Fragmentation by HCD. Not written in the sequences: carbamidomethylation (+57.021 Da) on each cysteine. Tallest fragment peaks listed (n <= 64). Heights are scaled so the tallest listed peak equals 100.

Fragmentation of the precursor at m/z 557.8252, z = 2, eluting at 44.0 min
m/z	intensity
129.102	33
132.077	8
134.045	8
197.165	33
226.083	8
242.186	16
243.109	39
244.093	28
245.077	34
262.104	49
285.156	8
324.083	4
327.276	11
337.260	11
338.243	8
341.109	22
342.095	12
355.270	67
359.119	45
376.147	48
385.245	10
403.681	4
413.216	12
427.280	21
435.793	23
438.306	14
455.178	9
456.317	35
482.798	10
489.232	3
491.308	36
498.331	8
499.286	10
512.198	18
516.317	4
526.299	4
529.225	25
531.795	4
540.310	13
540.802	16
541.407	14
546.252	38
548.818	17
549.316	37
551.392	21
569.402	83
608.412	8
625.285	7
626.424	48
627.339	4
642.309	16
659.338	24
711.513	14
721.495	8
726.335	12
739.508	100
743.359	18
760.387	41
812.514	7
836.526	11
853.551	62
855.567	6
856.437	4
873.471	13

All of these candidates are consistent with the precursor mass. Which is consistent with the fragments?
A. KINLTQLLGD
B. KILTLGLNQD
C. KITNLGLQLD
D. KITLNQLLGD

B, i.e. KILTLGLNQD.

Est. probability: 99%
Peaks accounted for:
134.045: y1
262.104: y2
376.147: y3
489.232: y4
546.252: y5
659.338: y6
760.387: y7
873.471: y8
242.186: b2
355.270: b3
456.317: b4
569.402: b5
626.424: b6
739.508: b7
853.551: b8
427.280: b8(2+)
491.308: b9(2+)
244.093: y2-18
245.077: y2-17
359.119: y3-17
529.225: y5-17
642.309: y6-17
743.359: y7-17
856.437: y8-17
337.260: b3-18
338.243: b3-17
438.306: b4-18
551.392: b5-18
608.412: b6-18
721.495: b7-18
836.526: b8-17
482.798: b9-17(2+)
327.276: a3
541.407: a5
711.513: a7
548.818: precursor-18(2+)
549.316: precursor-17(2+)
243.109: int. NQ
285.156: int. GLN
385.245: int. LTLG
413.216: int. GLNQ